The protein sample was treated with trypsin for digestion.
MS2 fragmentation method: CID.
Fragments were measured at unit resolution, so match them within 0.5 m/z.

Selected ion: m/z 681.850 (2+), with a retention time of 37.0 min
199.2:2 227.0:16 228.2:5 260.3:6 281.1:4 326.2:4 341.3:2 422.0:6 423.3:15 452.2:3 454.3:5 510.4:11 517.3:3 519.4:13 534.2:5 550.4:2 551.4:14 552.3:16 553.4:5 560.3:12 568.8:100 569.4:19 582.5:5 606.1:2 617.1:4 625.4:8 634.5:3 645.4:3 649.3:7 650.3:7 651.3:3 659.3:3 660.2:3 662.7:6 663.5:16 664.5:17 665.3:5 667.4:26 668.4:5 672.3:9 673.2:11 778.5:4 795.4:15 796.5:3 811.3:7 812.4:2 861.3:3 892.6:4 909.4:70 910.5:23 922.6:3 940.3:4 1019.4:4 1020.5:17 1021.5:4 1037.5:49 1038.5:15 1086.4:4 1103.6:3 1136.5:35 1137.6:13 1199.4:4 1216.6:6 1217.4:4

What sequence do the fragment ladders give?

With a charge of 2+, the precursor at m/z 681.850 amounts to 1361.685 Da as a neutral molecule.

y fragments, read from the C-terminus, starting with one water and one proton (19.018):
y2 260.3: +241.3 = maybe K/Q + L/I; order not shown
y3 423.3: +163.0 = a gap consistent with Y
y4 552.3: +129.0 = E
y5 667.4: +115.1 = D
y6 795.4: +128.0 = K/Q
y7 909.4: +114.0 = N
y8 1037.5: +128.1 = K/Q
y9 1136.5: +99.0 = V
Delta (MH+ - last y): 226.2 = maybe E + P, or L/I + L/I; order not shown

The b series goes from the N-terminus, and its starting value is a proton (1.007):
b2 227.0: +226.0 = maybe E + P, or L/I + L/I; order not shown
b3 326.2: +99.2 = V
b4 454.3: +128.1 = K/Q
b 811.3: +357.0 = a stretch of undetermined residues
b 940.3: +129.0 = E
b 1103.6: +163.3 = a gap consistent with Y
b 1216.6: +113.0 = L/I
Last b ion to whole peptide (MH+, less water): 128.1 = K/Q

Result: <226.0>V(K/Q)N(K/Q)DE<163.3>L(K/Q), incomplete where a mass is shown. Mass does not tell L from I, so L stands for either.

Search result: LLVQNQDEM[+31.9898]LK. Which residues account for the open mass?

The gap of 226.0 is LL, calculated 226.168.
The gap of 163.3 is M[+31.9898], calculated 163.030.
The peptide's calculated mass is 1361.686 Da.

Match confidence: good
Marked peaks: 199.2 a(2); 227.0 b(2); 260.3 y(2); 326.2 b(3); 423.3 y(3); 454.3 b(4); 510.4 y(8)-H2O++; 519.4 y(8)++; 534.2 y(4)-H2O; 550.4 b(5)-H2O; 551.4 b(5)-NH3; 552.3 y(4); 553.4 y(4) isotope; 568.8 y(9)++; 625.4 y(10)++; 649.3 y(5)-H2O; 667.4 y(5); 668.4 y(5) isotope; 673.2 precursor-H2O++; 778.5 y(6)-NH3; 795.4 y(6); 796.5 y(6) isotope; 811.3 b(7); 812.4 b(7) isotope; 909.4 y(7); 910.5 y(7) isotope; 922.6 b(8)-H2O; 940.3 b(8); 1019.4 y(8)-H2O; 1020.5 y(8)-NH3; 1021.5 y(8)-NH3 isotope; 1037.5 y(8); 1038.5 y(8) isotope; 1086.4 b(9)-NH3; 1103.6 b(9); 1136.5 y(9); 1137.6 y(9) isotope; 1216.6 b(10); 1217.4 b(10) isotope